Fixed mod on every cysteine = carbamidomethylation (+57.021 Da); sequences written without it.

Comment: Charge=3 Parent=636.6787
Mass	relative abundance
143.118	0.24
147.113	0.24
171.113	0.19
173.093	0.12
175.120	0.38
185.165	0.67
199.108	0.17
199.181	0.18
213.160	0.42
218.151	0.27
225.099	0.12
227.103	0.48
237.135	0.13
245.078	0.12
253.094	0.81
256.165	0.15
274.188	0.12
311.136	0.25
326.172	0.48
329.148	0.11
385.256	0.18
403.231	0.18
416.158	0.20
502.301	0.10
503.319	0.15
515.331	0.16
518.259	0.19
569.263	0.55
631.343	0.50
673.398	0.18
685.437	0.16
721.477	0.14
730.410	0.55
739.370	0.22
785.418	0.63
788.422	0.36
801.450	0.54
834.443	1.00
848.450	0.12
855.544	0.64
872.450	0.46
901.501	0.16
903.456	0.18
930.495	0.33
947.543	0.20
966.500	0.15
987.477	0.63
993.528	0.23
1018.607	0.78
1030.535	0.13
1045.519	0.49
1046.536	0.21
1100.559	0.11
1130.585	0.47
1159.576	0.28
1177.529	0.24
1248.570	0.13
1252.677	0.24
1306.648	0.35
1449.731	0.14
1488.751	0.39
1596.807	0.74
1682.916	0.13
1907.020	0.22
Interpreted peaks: 147.113 y1 | 218.151 y2 | 503.319 y5 | 993.528 y9 | 1130.585 y10 | 1596.807 y14 | 213.160 b2 | 1030.535 b9 | 1159.576 b10 | 1306.648 b11 | 1488.751 b13-H2O | 185.165 a2 | 256.165 internal-ALA
Ranked matches:
1. VLVHESIHDEFVTALAK - 99%
PTMs: none; Molecular formula: C87H138N22O26; Calculated monoisotopic mass: 1907.0153 Da; Intensity explained: 23%; Protein: Gamma-aminobutyraldehyde dehydrogenase (prr2, A0ABY3Z2F9); Precursor neutral mass: 1907.014 Da; Stretches of unproven order: V1-L2, H4-I7, T13-L15

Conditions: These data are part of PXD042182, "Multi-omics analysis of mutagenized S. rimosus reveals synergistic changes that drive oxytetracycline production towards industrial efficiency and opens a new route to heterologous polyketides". Taxon: Streptomyces rimosus subsp. rimosus. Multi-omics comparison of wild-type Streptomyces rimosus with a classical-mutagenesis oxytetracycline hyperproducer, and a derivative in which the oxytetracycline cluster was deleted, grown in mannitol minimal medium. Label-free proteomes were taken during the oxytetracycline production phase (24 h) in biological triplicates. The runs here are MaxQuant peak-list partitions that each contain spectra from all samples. Sample details: material: cells. The protease used was trypsin. The instrument in this experiment was Q Exactive HF. Note that fragments of known charge are reported as if singly charged.